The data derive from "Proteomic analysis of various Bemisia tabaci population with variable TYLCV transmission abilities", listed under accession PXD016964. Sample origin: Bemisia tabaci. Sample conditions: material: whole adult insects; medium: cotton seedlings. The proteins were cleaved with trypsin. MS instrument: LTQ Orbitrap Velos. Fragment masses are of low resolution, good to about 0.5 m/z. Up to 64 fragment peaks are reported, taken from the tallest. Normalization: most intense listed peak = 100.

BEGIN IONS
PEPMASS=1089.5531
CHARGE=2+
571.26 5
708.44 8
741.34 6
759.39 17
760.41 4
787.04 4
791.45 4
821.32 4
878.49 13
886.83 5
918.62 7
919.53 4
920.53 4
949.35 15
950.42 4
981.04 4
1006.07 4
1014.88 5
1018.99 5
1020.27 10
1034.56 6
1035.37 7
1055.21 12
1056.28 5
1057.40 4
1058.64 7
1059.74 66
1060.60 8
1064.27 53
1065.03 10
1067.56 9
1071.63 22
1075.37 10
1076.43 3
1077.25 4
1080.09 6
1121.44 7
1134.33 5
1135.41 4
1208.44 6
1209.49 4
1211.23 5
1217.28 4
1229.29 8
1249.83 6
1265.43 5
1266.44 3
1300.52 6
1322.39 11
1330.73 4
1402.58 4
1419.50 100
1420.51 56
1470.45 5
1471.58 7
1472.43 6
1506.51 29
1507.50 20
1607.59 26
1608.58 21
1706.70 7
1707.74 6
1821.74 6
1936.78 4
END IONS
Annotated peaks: 708.44 (y(5)) | 821.32 (y(6) +L) | 878.49 (y(7) +G) | 949.35 (y(8) +A) | 1020.27 (y(9) +A) | 1121.44 (y(10) +T) | 1208.44 (y(11) +S) | 1265.43 (y(12) +G) | 1322.39 (y(13) +G) | 1419.50 (y(14) +P) | 1506.51 (y(15) +S) | 1607.59 (y(16) +T) | 1706.70 (y(17) +V) | 1821.74 (y(18) +D) | 1936.78 (y(19) +D) | 571.26 (b(5)) | 759.39 (b(7) +TS) | 1229.29 (b(13)) | 1300.52 (b(14) +A) | 1470.45 (b(16) +GL) | 1402.58 (y(14)-NH3) | 741.34 (b(7)-H2O) | 760.41 (b(7) isotope) | 950.42 (y(8) isotope) | 1209.49 (y(11) isotope) | 1266.44 (y(12) isotope) | 1420.51 (y(14) isotope) | 1507.50 (y(15) isotope) | 1608.58 (y(16) isotope) | 1707.74 (y(17) isotope)
Suggested sequence: LKDDVTSPGGSTAAGLYQLER
ID confidence: 0.99
Precursor mass error: -2.2 ppm; Backbone bonds with an ion: 15 of 20; Protein match: Pyrroline-5-carboxylate reductase (BEMITA_LOCUS11433, A0A9P0F807); Order not fixed by the main ion series: L1-K2, Y17-R21